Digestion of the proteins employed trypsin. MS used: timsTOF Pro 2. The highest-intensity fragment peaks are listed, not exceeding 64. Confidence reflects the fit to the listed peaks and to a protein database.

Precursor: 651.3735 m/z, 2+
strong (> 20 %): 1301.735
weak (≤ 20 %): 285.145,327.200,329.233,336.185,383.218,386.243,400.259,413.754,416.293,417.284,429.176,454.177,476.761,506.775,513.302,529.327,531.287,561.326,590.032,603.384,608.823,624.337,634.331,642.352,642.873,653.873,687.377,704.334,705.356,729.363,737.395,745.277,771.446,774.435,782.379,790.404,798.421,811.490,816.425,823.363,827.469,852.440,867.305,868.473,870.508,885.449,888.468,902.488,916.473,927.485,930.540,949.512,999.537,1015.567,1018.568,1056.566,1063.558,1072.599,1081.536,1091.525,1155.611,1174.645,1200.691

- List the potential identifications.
  TKGLQSGVDIGVK (99%)

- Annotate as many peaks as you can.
  400.259 is b4; 416.293 is y4; 513.302 is y5-H2O; 642.873 is precursor-NH3++; 771.446 is b8; 774.435 is y8; 902.488 is y9; 999.537 is b10; 1015.567 is y10; 1056.566 is b11; 1072.599 is y11; 1200.691 is y12; 1301.735 is precursor

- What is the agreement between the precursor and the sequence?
  The mass error is -2.0 ppm, as the calculated m/z is 651.3748.